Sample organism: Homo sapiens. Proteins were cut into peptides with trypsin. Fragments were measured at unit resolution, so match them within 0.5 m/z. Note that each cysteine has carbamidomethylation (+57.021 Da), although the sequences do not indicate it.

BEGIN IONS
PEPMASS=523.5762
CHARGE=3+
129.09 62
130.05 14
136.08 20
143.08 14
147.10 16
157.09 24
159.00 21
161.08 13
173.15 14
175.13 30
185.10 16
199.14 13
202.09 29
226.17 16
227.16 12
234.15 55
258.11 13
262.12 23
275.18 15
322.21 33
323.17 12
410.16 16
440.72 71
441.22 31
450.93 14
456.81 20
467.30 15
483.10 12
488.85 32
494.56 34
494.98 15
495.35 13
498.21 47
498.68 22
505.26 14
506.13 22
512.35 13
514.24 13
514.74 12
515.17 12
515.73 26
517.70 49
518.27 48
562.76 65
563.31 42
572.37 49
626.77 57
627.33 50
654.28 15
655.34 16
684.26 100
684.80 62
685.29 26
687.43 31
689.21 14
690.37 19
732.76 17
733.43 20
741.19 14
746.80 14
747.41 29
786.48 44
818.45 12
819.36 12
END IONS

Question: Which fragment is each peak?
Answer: y1 +R 175.13; y2 +F 322.21; y6^2 440.72; y7^2 +D 498.21; y8^2 +E 562.76; y9^2 +K 626.77; y10^2 +D 684.26; b2 +SN 202.09; b6 689.21; y1-H2O 157.09; b2-NH3 185.10; prec-H2O^3 517.70

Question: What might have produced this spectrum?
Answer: SNDKEDLCREFR
Conf.: 99%

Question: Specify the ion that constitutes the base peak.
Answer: mz=684.26; ion=y10^2; description=the last 10 residues (DKEDLCREFR), charge 2+